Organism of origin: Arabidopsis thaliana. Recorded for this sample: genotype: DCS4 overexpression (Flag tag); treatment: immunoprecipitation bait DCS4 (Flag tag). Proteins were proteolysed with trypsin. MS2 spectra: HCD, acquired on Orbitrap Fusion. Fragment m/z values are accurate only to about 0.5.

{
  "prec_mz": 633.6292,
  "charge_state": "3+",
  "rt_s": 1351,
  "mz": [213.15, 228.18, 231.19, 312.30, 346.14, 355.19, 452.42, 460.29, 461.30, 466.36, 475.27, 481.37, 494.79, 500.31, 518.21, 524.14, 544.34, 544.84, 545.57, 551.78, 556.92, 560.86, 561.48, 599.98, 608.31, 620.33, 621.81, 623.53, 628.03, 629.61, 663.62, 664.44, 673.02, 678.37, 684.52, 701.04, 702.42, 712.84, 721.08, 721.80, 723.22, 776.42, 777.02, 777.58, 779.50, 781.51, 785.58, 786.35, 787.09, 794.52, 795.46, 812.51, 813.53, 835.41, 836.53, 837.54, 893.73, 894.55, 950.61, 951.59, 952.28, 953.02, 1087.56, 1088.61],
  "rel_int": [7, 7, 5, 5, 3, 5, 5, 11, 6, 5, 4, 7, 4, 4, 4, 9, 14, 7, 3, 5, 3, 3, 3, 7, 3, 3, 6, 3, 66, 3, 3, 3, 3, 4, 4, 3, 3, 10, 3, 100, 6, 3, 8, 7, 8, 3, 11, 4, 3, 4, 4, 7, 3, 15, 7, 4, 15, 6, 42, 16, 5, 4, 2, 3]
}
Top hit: ETVKPEQHGGGFGDNGGGR (99%)
Theoretical neutral mass: 1897.8667 Da | Bond coverage: 10 of 18 | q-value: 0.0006 | Neutral mass: 1897.866 Da | Specificity: one end was not made by the enzyme | Stretches of unproven order: E1-T2, F12-D14, N15-R19
Assignments:
231.19  b2
312.30  b3-H2O
460.29  y5
524.14  y16^3 or b10-NH3^2
544.34  y12^2
560.86  b11^2
628.03  precursor-H2O^3
673.02  y14^2
684.52  b6
721.80  y15^2
779.50  y8
785.58  y16^2
794.52  b7-H2O
812.51  b7
813.53  b7 M+1
893.73  y10
894.55  y10 M+1
950.61  y11
951.59  y11 M+1
1087.56  y12